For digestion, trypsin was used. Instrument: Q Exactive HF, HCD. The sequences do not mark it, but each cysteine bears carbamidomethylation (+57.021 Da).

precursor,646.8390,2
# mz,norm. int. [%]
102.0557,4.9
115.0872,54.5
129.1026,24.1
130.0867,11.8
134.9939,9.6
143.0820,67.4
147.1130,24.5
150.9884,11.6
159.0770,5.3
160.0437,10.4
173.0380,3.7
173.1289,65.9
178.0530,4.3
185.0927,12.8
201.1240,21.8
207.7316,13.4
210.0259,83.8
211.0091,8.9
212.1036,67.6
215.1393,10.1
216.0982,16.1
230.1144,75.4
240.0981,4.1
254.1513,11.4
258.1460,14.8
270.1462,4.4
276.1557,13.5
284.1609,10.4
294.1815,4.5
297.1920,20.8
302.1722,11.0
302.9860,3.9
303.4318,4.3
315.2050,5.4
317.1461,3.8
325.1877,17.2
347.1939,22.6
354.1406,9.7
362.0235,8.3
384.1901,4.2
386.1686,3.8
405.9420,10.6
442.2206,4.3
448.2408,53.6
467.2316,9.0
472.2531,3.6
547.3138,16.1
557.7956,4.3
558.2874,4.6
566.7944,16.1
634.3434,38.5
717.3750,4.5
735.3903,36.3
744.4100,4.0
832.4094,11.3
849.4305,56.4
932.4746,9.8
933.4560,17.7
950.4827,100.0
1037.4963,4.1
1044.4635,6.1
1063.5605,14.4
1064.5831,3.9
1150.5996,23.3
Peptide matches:
1. AASLTNTSVTAEK: 0.99
PTMs: none
Monoisotopic mass: 1291.6620 Da
Share of listed intensity explained: 77%
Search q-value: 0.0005
Observed mass: 1291.663 Da
Ion assignments:
- 950.4827: y9
- 230.1144: b3
- 212.1036: b3-H2O
- 143.0820: b2
- 173.1289: internal SL-CO
- 849.4305: y8
- 115.0872: a2
- 448.2408: y4
- 634.3434: y6
- 735.3903: y7
- 147.1130: y1
- 129.1026: y1-H2O
- 1150.5996: y11
- 347.1939: y3
- 201.1240: internal SL
- 933.4560: y9-NH3
- 325.1877: b4-H2O
- 216.0982: internal TN
- 547.3138: y5
- 566.7944: y11-H2O²⁺
- 258.1460: y2-H2O
- 1063.5605: y10
- 276.1557: y2
- 130.0867: y1-NH3
- 832.4094: y8-NH3
- 302.1722: internal SLT
- 284.1609: internal SLT-H2O
- 215.1393: internal LT
- 932.4746: y9-H2O
- 467.2316: y9-NH3²⁺
- 159.0770: internal AS
- 102.0557: imm. E
- 558.2874: b6
- 717.3750: y7-H2O
- 317.1461: internal TNT